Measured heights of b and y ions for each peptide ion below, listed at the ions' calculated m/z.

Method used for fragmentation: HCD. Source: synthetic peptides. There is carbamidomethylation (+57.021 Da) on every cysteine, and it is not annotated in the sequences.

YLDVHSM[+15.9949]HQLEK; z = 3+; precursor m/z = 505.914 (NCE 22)
147.113;0.020 <y1>
277.155;0.120 <b2>
392.182;0.020 <b3>
444.716;0.020 <y7(2+)>
513.245;0.060 <y8(2+)>
562.779;0.100 <y9(2+)>
564.251;0.010 <b9(2+)>
620.293;1.000 <y10(2+)>
620.793;0.370 <b10(2+)>
676.835;0.370 <y11(2+)>
685.314;0.040 <b11(2+)>
888.424;0.010 <y7>

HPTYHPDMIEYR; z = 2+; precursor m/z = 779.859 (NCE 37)
175.119;0.150 <y1>
235.119;1.000 <b2>
338.182;0.330 <y2>
424.688;0.020 <b7(2+)>
499.230;0.040 <b4>
530.748;0.030 <y8(2+)>
580.309;0.020 <y4>
711.349;0.370 <y5>
826.376;0.060 <y6>
848.369;0.040 <b7>
923.429;0.580 <y7>
1060.488;0.100 <y8>
1223.551;0.090 <y9>
1324.599;0.070 <y10>
1421.652;0.050 <y11>

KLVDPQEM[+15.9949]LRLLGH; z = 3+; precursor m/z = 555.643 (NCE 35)
156.077;0.828 <y1>
213.098;0.374 <y2>
242.186;0.111 <b2>
326.182;0.071 <y3>
341.255;0.081 <b3>
428.247;0.020 <y7(2+)>
439.266;0.091 <y4>
456.282;0.212 <b4>
492.768;0.020 <y8(2+)>
556.798;0.061 <y9(2+)>
595.367;0.071 <y5>
605.324;1.000 <y10(2+)>
613.832;0.030 <b10(2+)>
662.838;0.202 <y11(2+)>
670.374;0.020 <b11(2+)>
681.393;0.030 <b6>
708.452;0.050 <y6>
712.372;0.141 <y12(2+)>
726.916;0.020 <b12(2+)>
755.427;0.061 <b13(2+)>
768.914;0.061 <y13(2+)>
855.487;0.050 <y7>
984.530;0.091 <y8>
1112.588;0.040 <y9>
1209.641;0.040 <y10>
1324.668;0.010 <y11>

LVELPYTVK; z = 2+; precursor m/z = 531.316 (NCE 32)
147.113;0.050 <y1>
213.160;0.550 <b2>
246.181;0.050 <y2>
304.176;0.070 <y5(2+)>
342.202;0.210 <b3>
347.229;0.160 <y3>
455.286;0.010 <b4>
510.292;0.050 <y4>
607.345;0.920 <y5>
720.429;0.300 <y6>
849.472;1.000 <y7>
948.540;0.170 <y8>

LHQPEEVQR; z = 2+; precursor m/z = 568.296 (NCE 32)
175.119;0.040 <y1>
251.150;0.840 <b2>
303.178;0.020 <y2>
379.209;0.460 <b3>
402.246;0.040 <y3>
511.754;0.220 <y8(2+)>
531.289;0.050 <y4>
660.331;0.030 <y5>
757.384;1.000 <y6>
885.442;0.490 <y7>